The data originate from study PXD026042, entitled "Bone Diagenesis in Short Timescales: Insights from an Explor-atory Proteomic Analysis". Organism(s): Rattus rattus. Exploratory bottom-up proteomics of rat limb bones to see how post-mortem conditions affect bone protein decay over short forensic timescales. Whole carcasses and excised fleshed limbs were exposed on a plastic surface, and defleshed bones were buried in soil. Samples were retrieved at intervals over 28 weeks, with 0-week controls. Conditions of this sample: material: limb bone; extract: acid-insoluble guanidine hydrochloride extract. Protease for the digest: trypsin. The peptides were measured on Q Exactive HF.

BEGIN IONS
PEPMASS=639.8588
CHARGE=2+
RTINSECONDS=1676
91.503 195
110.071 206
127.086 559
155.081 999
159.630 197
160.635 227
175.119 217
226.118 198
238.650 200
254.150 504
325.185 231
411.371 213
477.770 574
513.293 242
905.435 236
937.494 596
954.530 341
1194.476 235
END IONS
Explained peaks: b_2 (155.08), y_8-NH3 (937.49), y_8²⁺ (477.77), a_2 (127.09), b_3 (254.15), y_8 (954.53), b_4 (325.19), y_1 (175.12)
Candidate: GPVAPLC[+57.0215]PGRVR - 85% or other - 15%
Modifications: carbamidomethylation on C7
Chemical formula: C55H95N19O14S
Precursor mass error: +0.3 ppm
Backbone bonds with an ion: 4 of 11
From protein: Alpha-2-HS-glycoprotein (Ahsg, P24090)
Protein positions: 337-348